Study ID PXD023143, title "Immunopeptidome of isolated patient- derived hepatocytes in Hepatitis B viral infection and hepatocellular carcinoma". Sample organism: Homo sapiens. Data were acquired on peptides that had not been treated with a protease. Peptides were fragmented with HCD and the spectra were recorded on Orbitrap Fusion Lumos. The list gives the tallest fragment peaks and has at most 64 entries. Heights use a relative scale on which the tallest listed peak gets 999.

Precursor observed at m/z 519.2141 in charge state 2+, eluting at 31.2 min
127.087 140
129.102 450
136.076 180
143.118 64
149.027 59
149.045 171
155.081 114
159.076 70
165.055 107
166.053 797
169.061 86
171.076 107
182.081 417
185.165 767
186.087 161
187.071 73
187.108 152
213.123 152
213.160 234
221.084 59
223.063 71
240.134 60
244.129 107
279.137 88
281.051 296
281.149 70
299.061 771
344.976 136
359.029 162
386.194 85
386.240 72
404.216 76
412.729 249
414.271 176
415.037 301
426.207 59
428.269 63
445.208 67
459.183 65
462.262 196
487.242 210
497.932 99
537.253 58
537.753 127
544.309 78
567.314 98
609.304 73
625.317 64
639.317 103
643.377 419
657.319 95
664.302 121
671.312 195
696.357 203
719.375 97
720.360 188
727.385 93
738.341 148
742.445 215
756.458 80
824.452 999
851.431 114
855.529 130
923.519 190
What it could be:
  NDQTNEGIM(ox) [fairly confident, 90%]
Mods: oxidation on M9
Mass error: +0.5 ppm
Share of listed intensity explained: 8%
Bond coverage: 3 of 8
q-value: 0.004
Organism: Homo sapiens
Peak labels:
166.053  y(1)
279.137  y(2)
459.183  b(4)
Looks chimeric with: IVKEKGTVY [z=2] - y(1) 182.081, b(2) 213.160, y(2) 281.149, y(5) 567.314, y(6) 696.357, b(7) 756.458, y(7) 824.452, b(8) 855.529, y(8) 923.519